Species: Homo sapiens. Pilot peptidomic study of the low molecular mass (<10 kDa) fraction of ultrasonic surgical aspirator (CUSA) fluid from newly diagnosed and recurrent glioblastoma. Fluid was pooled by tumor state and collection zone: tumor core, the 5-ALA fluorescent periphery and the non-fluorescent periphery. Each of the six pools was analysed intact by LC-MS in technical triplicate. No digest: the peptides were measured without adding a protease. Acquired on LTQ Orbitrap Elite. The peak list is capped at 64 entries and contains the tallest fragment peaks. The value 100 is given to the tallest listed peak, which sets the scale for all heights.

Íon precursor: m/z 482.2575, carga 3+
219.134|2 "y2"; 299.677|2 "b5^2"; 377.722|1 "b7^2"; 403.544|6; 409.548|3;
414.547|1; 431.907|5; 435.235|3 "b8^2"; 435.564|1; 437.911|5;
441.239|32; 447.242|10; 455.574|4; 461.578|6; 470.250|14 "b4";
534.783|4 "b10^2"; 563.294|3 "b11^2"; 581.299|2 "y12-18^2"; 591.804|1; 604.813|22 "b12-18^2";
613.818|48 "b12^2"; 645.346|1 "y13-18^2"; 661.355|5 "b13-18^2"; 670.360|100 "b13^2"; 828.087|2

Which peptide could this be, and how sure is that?
HKGFKGVDAQGTLS, confident